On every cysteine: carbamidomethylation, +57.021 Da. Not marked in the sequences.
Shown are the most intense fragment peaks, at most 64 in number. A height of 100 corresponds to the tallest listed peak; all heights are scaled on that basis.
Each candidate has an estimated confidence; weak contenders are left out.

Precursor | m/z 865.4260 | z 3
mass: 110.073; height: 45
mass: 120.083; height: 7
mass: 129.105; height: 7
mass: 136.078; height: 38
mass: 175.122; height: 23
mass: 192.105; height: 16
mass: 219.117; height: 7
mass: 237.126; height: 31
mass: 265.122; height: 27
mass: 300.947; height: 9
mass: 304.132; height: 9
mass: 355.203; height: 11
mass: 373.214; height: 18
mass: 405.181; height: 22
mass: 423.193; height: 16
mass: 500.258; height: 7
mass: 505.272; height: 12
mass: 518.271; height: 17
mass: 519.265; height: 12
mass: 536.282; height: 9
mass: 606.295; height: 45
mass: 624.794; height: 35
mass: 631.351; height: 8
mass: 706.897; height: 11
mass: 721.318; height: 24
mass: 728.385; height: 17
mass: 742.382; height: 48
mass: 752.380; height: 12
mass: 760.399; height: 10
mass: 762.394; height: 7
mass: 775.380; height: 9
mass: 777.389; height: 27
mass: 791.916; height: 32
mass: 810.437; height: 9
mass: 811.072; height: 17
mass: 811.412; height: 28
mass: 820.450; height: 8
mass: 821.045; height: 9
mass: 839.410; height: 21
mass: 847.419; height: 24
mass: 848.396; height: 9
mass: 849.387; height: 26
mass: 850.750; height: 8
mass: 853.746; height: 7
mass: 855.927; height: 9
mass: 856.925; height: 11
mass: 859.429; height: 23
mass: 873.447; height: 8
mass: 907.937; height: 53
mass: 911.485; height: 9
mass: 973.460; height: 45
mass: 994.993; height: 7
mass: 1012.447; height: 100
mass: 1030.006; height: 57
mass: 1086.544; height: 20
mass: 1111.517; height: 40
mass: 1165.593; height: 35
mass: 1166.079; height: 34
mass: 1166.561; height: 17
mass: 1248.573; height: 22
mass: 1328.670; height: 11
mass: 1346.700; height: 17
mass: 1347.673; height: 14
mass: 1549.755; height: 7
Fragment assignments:
110.073  Imm-H
136.078  Imm-Y
175.122  y1
237.126  a2
265.122  b2
304.132  b3-H2O
373.214  int. TGTI
405.181  b4-H2O
423.193  b4
518.271  b5-H2O
519.265  y5
536.282  b5
606.295  y6
624.794  y11++
631.351  b6-H2O
721.318  y7
742.382  b13++
762.394  b7-H2O
775.380  y14++
777.389  y21+++
791.916  b14++
811.072  y22+++
811.412  y22+++ M+1
839.410  y15++
849.387  y8
859.429  precursor-H2O+++
873.447  b15++
907.937  y16++
973.460  y17++
994.993  b17++
1012.447  y9
1030.006  y18++
1086.544  y19++
1111.517  y10
1248.573  y11
1346.700  b12
1549.755  y14
Sequences that fit:
1. YTGTILMHQTTVHVYQDSGSAER (confidence 99%)
Elemental formula: C111H172N32O38S; Calculated monoisotopic mass: 2593.2231 Da; Precursor error: +12.7 ppm; Matched intensity: 75%; Bond coverage: 16 of 22; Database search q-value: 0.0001; Precursor neutral mass: 2593.256 Da; Order not fixed by the main ion series: G3-T4, T10-V12, G19-E22

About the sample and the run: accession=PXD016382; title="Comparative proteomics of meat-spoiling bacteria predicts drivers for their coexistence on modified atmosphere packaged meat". Experimental condition: material: bacterial cells; medium: meat simulation medium; time: exponential growth phase. For digestion, trypsin was used. MS instrument: Q Exactive HF-X | fragmentation: HCD.